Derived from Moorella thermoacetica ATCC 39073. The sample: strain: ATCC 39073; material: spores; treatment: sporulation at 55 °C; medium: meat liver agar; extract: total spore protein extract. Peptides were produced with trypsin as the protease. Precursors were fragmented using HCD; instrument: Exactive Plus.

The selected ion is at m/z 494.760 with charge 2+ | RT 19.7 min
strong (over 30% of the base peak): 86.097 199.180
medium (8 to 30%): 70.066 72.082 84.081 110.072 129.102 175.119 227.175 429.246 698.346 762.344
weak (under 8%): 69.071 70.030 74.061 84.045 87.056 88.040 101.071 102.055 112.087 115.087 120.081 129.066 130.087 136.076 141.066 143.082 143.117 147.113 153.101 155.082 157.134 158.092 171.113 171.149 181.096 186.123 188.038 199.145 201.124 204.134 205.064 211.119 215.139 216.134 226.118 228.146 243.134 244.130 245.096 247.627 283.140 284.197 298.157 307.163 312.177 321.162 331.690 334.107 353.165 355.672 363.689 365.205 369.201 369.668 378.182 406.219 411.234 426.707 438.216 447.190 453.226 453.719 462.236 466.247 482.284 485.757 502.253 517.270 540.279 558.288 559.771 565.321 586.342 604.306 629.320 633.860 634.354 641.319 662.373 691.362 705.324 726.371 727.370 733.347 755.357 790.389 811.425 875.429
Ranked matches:
#1 ILGM[Oxidation]EPQGK 99%
Formula: C42H73N11O14S
Share of listed intensity explained: 64%
Cleavages seen: 7 of 8
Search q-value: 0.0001
Neutral mass: 987.505 Da
Assigned peaks: {"y1": 147.113, "y2": 204.134, "y4": 429.246, "y5": 558.288, "y6": 705.324, "y6^2": 353.165, "y7": 762.344, "y8": 875.429, "y8^2": 438.216, "b2": 227.175, "b3": 284.197, "y1-H2O": 129.102, "y1-NH3": 130.087, "y2-H2O": 186.123, "y4-H2O": 411.234, "y5-H2O": 540.279, "y7-CH4SO": 698.346, "y8-CH4SO": 811.425, "y8-CH4SO^2": 406.219, "a2": 199.180, "p-H2O^2": 485.757, "internal LG-CO": 143.117, "internal LG": 171.113, "internal GM[Oxidation]": 205.064, "internal PQ": 226.118, "internal PQG": 283.140, "internal GM[Oxidation]E": 334.107, "internal LGM[Oxidation]E": 447.190, "Imm-P": 70.066, "Imm-E-H2O": 84.045, "Imm-K-NH3": 84.081, "Imm-L/I": 86.097, "Imm-Q": 101.071, "Imm-E": 102.055}
Likely also present: ARHEFNPM[Oxidation]LGHR/3 at m/z 494.25, with y1 175.119, b2 228.146, y2 312.177, b3 365.205, y3 369.201, y4 482.284, y5 629.320, b5 641.319, y6 726.371, b6 755.357